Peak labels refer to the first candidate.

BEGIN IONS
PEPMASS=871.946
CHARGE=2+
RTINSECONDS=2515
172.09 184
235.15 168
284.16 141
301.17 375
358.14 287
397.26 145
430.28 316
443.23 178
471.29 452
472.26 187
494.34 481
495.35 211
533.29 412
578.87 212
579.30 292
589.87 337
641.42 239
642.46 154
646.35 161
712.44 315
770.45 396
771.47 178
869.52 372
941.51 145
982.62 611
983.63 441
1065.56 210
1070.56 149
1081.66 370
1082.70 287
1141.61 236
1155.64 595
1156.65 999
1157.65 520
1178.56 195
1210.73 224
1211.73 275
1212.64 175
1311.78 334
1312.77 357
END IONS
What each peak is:
397.26: y3
494.34: y4
641.42: y5
770.45: y6
869.52: y7
982.62: y8
1081.66: y9
1210.73: y10
1311.78: y11
172.09: b2
301.17: b3
533.29: b5
284.16: b3-NH3
495.35: y4 isotope
771.47: y6 isotope
983.63: y8 isotope
1082.70: y9 isotope
Best candidate: GNEMTEVLVEFPHLK (confident)
Molecular formula: C78H123N19O24S | Monoisotopic mass: 1741.8709 Da | Backbone bonds with an ion: 11 of 14 | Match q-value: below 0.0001 | From protein: A-type ATP synthase subunit A (atpA, A9A2R0) | Protein positions: 265-279 | Taxon: Nitrosopumilus maritimus | Order taken from the database: G1-N2, H13-K15

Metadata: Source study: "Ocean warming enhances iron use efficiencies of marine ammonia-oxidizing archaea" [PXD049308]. Sample species: Nitrosopumilus maritimus SCM1. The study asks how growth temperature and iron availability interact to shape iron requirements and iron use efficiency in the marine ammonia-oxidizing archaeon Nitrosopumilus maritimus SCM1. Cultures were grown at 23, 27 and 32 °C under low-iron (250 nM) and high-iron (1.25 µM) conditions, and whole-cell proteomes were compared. Protein cleavage by trypsin. The experiment used Orbitrap Fusion as its mass spectrometer. Fragment m/z values are accurate only to about 0.5.